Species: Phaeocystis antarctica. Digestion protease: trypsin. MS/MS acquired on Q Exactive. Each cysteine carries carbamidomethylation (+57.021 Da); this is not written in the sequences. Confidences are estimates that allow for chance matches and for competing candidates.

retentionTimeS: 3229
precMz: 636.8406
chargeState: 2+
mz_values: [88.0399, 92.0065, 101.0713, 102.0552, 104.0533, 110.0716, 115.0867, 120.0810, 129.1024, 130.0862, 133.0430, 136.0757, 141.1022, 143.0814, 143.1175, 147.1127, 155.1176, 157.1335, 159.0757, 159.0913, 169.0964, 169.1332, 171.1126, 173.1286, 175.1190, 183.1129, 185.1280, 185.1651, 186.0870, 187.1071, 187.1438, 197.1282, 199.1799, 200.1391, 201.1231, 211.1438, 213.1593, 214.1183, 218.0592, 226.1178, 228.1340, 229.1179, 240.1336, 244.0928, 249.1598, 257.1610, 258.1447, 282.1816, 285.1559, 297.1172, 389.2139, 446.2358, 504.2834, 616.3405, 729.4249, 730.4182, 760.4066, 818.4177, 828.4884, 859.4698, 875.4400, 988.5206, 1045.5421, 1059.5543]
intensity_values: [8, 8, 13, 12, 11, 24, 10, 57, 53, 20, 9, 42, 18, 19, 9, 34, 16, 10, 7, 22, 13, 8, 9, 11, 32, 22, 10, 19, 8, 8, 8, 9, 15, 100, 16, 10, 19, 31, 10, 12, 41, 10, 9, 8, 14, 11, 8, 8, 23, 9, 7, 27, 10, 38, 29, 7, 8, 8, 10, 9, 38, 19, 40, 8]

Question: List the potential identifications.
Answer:
#1 NIGCVLGIGGGQK (99%)

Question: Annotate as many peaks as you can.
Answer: imm(Q) = 101.0713, y1-18 = 129.1024, y1-17 = 130.0862, imm(C(cam)) = 133.0430, y1 = 147.1127, a2 = 200.1391, b2 = 228.1340, a3 = 257.1610, y2-17 = 258.1447, b3 = 285.1559, y4 = 389.2139, y5 = 446.2358, y7 = 616.3405, y8 = 729.4249, y9 = 828.4884, y10 = 988.5206, y11 = 1045.5421

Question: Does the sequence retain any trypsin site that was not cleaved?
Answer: Missed sites: 0.

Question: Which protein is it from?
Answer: Ketosynthase family 3 (KS3) domain-containing protein (PANT1444_LOCUS3991, A0A7S0E519), residues 186 to 198.

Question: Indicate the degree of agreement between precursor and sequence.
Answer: Theoretical m/z 636.8401; mass error +0.8 ppm.